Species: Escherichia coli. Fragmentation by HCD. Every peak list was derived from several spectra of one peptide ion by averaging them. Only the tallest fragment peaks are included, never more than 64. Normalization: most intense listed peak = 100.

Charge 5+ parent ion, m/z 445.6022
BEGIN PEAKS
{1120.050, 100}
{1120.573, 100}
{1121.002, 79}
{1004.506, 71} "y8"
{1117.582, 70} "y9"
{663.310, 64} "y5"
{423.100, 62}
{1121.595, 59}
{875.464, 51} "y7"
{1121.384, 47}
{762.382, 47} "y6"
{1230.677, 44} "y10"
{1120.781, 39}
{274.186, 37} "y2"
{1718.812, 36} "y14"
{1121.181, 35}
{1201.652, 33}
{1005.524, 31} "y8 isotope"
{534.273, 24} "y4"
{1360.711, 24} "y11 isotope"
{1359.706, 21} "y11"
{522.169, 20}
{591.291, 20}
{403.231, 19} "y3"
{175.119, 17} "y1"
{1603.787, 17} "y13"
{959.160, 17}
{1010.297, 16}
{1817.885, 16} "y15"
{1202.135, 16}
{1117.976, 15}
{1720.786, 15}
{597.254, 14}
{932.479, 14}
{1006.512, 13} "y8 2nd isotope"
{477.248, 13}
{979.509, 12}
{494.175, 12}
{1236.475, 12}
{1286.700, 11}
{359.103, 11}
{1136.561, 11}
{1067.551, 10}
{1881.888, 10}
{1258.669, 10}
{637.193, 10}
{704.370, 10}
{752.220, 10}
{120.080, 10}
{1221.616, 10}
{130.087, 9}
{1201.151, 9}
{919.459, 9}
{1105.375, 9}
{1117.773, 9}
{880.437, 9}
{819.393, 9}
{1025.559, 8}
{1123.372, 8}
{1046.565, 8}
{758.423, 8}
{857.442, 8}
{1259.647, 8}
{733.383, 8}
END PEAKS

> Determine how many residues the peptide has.
Number of residues: 18.

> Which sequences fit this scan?
1. C(cam)DMVDDEELLELVEMEVR: confident

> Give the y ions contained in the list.
y1, y2, y3, y4, y5, y6, y7, y8, y9, y10, y11, y13, y14 and y15.

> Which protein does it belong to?
Elongation factor Tu 2 (tufB, P0CE48), residues 138 to 155 (not unique: other genes encoding it, 1).

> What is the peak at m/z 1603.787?
Ion y13 is the peak at m/z 1603.787: the last 13 residues (DEELLELVEMEVR), charge 1+.